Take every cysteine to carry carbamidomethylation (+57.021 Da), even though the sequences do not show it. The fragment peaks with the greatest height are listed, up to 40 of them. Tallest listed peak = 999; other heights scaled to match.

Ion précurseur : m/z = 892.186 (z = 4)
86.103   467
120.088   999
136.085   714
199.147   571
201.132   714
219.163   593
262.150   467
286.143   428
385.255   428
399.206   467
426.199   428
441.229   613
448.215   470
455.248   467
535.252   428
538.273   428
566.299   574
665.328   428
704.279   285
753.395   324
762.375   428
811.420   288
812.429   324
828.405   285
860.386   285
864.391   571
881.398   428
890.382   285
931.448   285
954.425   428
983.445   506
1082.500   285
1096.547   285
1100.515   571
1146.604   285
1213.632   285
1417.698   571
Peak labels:
m/z 262.150: y2
m/z 448.215: y3
m/z 535.252: y4
m/z 864.391: y7
m/z 1100.515: y9
m/z 1213.632: y10
m/z 1417.698: y12
m/z 199.147: b2
m/z 385.255: b4
m/z 1146.604: b11
m/z 1082.500: y9-H2O
m/z 286.143: DIG internal
m/z 455.248: GFLH internal
Ranking:
1. VVVSNIENYGAFVDIGNDIEGFLHVSEISWDK, strong
Molecular formula: C162H241N39O52 | Calculated monoisotopic mass: 3564.7413 Da | Matched intensity: 35% | Bond coverage: 10 of 31 | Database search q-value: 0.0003 | Order taken from the database: V3-S4, N5-A11, F12-E20, G21-F22, H24-V25, S26-I28, D31-K32

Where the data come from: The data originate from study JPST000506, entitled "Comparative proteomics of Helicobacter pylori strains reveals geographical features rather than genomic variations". Recorded for this sample: organism: Helicobacter pylori. Proteolysis was carried out with trypsin.